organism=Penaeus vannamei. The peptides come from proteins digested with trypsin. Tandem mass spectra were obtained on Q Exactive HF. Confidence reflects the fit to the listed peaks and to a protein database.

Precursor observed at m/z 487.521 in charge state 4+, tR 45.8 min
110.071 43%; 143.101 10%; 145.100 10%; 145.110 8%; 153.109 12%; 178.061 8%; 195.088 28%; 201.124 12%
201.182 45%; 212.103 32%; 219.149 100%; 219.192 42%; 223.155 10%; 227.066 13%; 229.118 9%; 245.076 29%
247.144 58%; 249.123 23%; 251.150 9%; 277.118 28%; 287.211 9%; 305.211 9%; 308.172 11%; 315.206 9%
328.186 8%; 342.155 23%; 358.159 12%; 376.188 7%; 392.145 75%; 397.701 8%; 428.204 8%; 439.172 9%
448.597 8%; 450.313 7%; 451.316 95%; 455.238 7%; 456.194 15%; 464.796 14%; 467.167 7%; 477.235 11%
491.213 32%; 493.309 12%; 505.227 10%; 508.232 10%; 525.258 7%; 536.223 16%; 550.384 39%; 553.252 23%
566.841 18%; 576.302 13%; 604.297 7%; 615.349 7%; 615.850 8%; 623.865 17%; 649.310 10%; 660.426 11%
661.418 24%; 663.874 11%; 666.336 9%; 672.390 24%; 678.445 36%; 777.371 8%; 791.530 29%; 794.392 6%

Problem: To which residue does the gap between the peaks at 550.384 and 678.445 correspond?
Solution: The observed gap, 128.061, agrees with the residue mass of glutamine (Q), 128.059.

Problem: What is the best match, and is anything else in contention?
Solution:
1. VFEDLPNFGHIQVK(+304.21) [99%]

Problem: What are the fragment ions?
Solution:
451.316,y1
550.384,y2
678.445,y3
791.530,y4
464.796,y5^2
493.309,y6^2
566.841,y7^2
623.865,y8^2
672.390,y9^2
448.597,y9^3
247.144,b2
376.188,b3
491.213,b4
604.297,b5
661.418,y3-NH3
615.349,y8-NH3^2
663.874,y9-NH3^2
219.149,a2
576.302,a5
195.088,internal GH
201.124,internal DL-CO
212.103,internal PN
223.155,internal HI-CO
227.066,internal ED-H2O
229.118,internal DL
245.076,internal ED
249.123,internal FE-CO
251.150,internal HI
277.118,internal FE
308.172,internal GHI
342.155,internal FGH
358.159,internal EDL
392.145,internal FED
455.238,internal FGHI
505.227,internal FEDL
553.252,internal PNFGH
666.336,internal PNFGHI
110.071,immonium H
305.211,tag ion
615.850,y8-NH3^2 iso1

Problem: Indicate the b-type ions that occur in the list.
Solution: b2, b3, b4 and b5.

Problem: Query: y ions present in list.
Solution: y1, y2, y3, y4, y5, y6, y7, y8 and y9.

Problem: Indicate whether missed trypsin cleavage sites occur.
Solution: No missed cleavages.